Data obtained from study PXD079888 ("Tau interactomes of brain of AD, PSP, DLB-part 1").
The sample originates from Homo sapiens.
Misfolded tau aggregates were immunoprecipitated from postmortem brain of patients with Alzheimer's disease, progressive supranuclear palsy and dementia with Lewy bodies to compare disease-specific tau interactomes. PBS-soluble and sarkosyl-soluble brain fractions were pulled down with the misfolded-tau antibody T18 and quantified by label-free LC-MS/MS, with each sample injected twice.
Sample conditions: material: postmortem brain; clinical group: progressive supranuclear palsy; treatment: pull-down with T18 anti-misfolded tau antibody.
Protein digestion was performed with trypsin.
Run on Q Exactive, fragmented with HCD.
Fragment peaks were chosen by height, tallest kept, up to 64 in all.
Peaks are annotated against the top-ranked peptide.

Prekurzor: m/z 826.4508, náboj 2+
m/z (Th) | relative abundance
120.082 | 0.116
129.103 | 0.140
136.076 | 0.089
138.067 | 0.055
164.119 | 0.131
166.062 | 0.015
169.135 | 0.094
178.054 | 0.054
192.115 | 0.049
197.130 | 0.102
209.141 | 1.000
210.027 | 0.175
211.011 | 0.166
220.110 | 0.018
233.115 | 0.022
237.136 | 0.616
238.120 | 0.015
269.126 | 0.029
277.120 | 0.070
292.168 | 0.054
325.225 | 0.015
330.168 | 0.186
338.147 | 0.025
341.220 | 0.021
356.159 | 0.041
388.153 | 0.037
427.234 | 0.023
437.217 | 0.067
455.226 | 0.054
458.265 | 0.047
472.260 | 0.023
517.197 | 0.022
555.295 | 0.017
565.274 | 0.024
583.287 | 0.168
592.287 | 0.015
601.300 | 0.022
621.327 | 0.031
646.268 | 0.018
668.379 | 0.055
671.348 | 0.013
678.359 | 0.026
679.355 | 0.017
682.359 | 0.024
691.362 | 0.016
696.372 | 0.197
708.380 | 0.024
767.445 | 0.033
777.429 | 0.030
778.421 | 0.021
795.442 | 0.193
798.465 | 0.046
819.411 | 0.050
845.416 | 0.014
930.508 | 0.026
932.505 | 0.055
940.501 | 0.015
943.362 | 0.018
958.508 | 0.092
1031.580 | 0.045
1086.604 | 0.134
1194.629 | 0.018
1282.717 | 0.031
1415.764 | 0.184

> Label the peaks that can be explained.
136.08: imm Y | 169.14: int. VP-CO | 197.13: int. VP | 209.14: a2 | 233.12: y2 | 237.14: b2 | 269.13: int. PGGG | 292.17: int. YK | 325.23: int. KPV | 330.17: y3 | 341.22: int. VQI | 356.16: int. PGGGS | 455.23: int. PGGGSV | 458.27: y4 | 592.29: b7 | 621.33: y5 | 691.36: b8 | 708.38: y14^2+ | 819.41: b9 | 932.51: b10 | 1031.58: b11 | 1194.63: b12 | 1415.76: y14

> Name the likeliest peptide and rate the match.
HVPGGGSVQIVYKPVD
ID confidence: firm, 99%
Lower-ranked matches: none found

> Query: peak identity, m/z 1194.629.
The ion b12 gives the peak at m/z 1194.629; it corresponds to the first 12 residues (HVPGGGSVQIVY), charge 1+.